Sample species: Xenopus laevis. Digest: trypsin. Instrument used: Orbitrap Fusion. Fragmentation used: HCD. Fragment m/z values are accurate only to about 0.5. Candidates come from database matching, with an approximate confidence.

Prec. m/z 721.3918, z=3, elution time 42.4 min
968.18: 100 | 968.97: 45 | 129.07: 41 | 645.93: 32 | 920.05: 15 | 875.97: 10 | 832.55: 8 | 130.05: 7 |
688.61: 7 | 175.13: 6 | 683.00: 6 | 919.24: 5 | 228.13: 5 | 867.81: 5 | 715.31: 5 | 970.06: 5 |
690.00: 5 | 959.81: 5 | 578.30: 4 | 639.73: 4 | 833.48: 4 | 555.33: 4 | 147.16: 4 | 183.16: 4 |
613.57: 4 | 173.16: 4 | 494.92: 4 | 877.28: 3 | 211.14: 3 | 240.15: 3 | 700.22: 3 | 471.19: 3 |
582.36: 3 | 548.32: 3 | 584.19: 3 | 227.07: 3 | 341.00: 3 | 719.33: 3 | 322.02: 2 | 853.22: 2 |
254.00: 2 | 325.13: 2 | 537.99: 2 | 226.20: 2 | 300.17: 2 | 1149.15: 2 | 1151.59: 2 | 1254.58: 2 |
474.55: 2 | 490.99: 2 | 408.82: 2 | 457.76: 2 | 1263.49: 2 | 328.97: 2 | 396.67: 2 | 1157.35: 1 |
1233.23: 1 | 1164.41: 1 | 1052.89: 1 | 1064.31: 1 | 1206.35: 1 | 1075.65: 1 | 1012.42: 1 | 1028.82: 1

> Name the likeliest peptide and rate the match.
VKPSSPEKEVERDVFLFR
Confidence: 99%
Also possible: -

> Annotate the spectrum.
968.18 → y16++
645.93 → y16+++
875.97 → y14++
832.55 → y13++
175.13 → y1
228.13 → b2
578.30 → b6-H2O
211.14 → b2-NH3
582.36 → y4
719.33 → y11++
325.13 → b3

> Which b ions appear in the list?
b2 and b3.

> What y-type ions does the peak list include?
y1, y4, y11, y13, y14 and y16.